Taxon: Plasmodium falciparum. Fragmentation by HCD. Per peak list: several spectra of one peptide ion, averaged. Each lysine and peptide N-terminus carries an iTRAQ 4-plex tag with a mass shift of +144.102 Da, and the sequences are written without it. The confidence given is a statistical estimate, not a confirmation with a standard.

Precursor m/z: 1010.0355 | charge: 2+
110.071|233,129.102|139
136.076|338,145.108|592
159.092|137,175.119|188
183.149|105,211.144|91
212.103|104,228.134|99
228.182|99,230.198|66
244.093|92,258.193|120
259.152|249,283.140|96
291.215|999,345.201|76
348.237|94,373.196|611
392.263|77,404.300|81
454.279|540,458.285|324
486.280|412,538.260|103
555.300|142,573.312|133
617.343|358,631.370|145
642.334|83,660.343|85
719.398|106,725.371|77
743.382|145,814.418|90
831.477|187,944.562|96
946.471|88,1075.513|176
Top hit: NNISSTANELLTYYK (99%)
PTMs: only the fixed ones; Calculated mass: 2018.0564 Da; Explained intensity: 74%; Cleavages seen: 11 of 14; Order not shown by the fragments: T6-N8, L11-T12
Annotation:
- y1+ +K, 291.215
- y2+ +Y, 454.279
- y3+ +Y, 617.343
- y5+ +LT, 831.477
- y6+ +L, 944.562
- b1+ +N, 259.152
- b2+ +N, 373.196
- b3+ +I, 486.280
- b4+ +S, 573.312
- b5+ +S, 660.343
- b8+ +TAN, 946.471
- b9+ +E, 1075.513
- b4-H2O+, 555.300
- b5-H2O+, 642.334
- b6-H2O+, 743.382
- b7-H2O+, 814.418
- a2+, 345.201
- a3+, 458.285
- internal NI, 228.134
- internal NE, 244.093
- immonium Y, 136.076
- intact tag, 145.108